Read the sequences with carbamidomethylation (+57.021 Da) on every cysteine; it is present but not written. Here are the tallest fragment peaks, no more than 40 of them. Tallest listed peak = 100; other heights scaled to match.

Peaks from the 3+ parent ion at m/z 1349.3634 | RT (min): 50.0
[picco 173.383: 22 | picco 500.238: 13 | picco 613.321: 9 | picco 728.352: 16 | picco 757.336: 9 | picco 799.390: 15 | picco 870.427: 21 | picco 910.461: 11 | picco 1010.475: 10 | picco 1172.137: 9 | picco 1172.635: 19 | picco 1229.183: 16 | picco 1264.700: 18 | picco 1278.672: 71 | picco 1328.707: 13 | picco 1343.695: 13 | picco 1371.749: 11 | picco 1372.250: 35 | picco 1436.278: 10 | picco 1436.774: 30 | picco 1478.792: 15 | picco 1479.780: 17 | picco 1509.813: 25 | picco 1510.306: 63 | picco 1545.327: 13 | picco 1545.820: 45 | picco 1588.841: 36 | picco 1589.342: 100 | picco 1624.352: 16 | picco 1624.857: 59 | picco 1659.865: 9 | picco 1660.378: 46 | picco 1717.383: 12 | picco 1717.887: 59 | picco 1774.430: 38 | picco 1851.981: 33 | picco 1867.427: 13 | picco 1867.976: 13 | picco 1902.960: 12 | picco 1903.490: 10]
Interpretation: LEAGQ[Deamidated]LDAASAFESQAIQLHLPYISLPASINFGSSSLAK
Confidence: fair, 80%
Lower-ranked matches: nothing close
Labelled peaks: 500.238 b5; 613.321 b6; 728.352 b7; 799.390 b8; 870.427 b9; 910.461 y9; 1010.475 b11-H2O; 1172.137 y22++; 1172.635 y22++ 13C; 1278.672 y13; 1343.695 precursor-NH3+++; 1371.749 y26++; 1372.250 y26++ 13C; 1436.278 y27++; 1436.774 y27++ 13C; 1478.792 y15; 1509.813 y28++; 1510.306 y28++ 13C; 1545.327 y29++; 1545.820 y29++ 13C; 1588.841 y30++; 1589.342 y30++ 13C; 1624.352 y31++; 1624.857 y31++ 13C; 1659.865 y32++; 1717.383 y33++; 1851.981 y18

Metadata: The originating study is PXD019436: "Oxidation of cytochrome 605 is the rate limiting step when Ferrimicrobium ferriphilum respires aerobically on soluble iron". This sample is of Ferrimicrobium acidiphilum DSM 19497 origin. Recorded for this sample: strain: DSM 19497; material: cells. Digestion protease: trypsin. Peptides were fragmented with HCD and the spectra were recorded on Orbitrap Fusion.